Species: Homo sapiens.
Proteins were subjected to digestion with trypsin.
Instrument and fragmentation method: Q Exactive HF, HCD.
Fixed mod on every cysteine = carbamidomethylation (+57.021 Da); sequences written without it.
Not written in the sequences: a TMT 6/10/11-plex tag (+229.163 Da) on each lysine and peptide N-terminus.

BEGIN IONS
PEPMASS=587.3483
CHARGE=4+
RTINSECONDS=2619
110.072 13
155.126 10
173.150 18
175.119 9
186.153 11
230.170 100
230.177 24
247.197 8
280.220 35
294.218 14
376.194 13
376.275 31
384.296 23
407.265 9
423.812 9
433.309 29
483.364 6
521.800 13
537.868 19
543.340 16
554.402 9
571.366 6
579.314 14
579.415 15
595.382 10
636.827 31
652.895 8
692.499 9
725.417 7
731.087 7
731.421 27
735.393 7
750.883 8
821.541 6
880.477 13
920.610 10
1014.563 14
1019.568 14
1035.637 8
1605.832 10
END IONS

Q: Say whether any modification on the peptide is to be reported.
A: Modifications to report: none.

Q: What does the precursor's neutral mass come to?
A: It comes to 2345.364 Da, via (m/z − 1.00728) × 4.

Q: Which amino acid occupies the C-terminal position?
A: K = lysine.

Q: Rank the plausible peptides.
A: KPENDDDVEIKK
Confidence in the match: 99%
Lower-ranked matches: none

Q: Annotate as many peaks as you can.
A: 230.170 -> tag ion, 294.218 -> b1²⁺, 376.275 -> y1, 407.265 -> b3²⁺, 423.812 -> y3²⁺, 521.800 -> b5²⁺, 537.868 -> y5²⁺, 579.314 -> b6²⁺, 595.382 -> y6²⁺, 636.827 -> b7²⁺, 652.895 -> y7²⁺, 750.883 -> b9²⁺, 880.477 -> y11²⁺

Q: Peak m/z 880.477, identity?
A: The identity of the m/z 880.477 peak is y11²⁺: the last 11 residues (PENDDDVEIKK), charge 2+.

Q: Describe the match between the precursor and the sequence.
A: Error in ppm: +1.2 (calculated m/z 587.3476).